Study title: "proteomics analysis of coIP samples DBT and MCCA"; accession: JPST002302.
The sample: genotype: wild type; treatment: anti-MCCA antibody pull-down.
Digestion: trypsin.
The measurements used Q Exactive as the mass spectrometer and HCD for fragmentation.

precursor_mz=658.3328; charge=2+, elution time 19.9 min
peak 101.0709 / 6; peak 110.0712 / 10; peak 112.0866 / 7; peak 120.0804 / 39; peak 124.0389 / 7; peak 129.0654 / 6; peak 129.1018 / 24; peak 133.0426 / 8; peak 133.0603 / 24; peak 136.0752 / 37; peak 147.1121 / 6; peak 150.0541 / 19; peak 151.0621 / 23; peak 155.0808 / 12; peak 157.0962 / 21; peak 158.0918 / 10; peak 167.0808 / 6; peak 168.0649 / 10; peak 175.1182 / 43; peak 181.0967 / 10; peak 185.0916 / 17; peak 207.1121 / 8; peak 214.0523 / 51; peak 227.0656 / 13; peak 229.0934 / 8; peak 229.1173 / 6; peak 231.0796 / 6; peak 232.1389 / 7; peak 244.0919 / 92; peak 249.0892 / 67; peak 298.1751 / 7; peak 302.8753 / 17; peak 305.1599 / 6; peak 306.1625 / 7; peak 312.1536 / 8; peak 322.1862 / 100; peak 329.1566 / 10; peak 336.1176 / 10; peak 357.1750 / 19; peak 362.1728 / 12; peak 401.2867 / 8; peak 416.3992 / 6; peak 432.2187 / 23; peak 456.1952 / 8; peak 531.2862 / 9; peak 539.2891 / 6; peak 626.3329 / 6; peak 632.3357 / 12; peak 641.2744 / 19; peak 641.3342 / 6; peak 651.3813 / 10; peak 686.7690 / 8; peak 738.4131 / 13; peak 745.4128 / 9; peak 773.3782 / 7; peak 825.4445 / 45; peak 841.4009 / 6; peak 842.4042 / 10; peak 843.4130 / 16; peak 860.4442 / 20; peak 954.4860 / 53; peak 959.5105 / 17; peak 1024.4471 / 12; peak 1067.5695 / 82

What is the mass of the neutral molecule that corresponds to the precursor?
From (m/z − 1.00728) × 2 we get 1314.651 Da.

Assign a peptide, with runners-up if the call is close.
{"TM(ox)LESSSYLIR": "confident"}

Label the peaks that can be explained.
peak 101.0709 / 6 none; peak 110.0712 / 10 none; peak 112.0866 / 7 Imm-R-NH3; peak 120.0804 / 39 none; peak 124.0389 / 7 none; peak 129.0654 / 6 none; peak 129.1018 / 24 none; peak 133.0426 / 8 none; peak 133.0603 / 24 none; peak 136.0752 / 37 Imm-Y; peak 147.1121 / 6 none; peak 150.0541 / 19 none; peak 151.0621 / 23 none; peak 155.0808 / 12 none; peak 157.0962 / 21 none; peak 158.0918 / 10 y1-NH3; peak 167.0808 / 6 none; peak 168.0649 / 10 none; peak 175.1182 / 43 y1; peak 181.0967 / 10 none; peak 185.0916 / 17 b2-CH4SO; peak 207.1121 / 8 none; peak 214.0523 / 51 none; peak 227.0656 / 13 none; peak 229.0934 / 8 none; peak 229.1173 / 6 none; peak 231.0796 / 6 b2-H2O; peak 232.1389 / 7 none; peak 244.0919 / 92 none; peak 249.0892 / 67 b2; peak 298.1751 / 7 b3-CH4SO; peak 302.8753 / 17 none; peak 305.1599 / 6 none; peak 306.1625 / 7 none; peak 312.1536 / 8 none; peak 322.1862 / 100 none; peak 329.1566 / 10 none; peak 336.1176 / 10 none; peak 357.1750 / 19 none; peak 362.1728 / 12 b3; peak 401.2867 / 8 y3; peak 416.3992 / 6 none; peak 432.2187 / 23 none; peak 456.1952 / 8 none; peak 531.2862 / 9 none; peak 539.2891 / 6 none; peak 626.3329 / 6 precursor-CH4SO²⁺; peak 632.3357 / 12 none; peak 641.2744 / 19 none; peak 641.3342 / 6 none; peak 651.3813 / 10 y5; peak 686.7690 / 8 none; peak 738.4131 / 13 y6; peak 745.4128 / 9 none; peak 773.3782 / 7 none; peak 825.4445 / 45 y7; peak 841.4009 / 6 none; peak 842.4042 / 10 none; peak 843.4130 / 16 none; peak 860.4442 / 20 none; peak 954.4860 / 53 y8; peak 959.5105 / 17 none; peak 1024.4471 / 12 none; peak 1067.5695 / 82 y9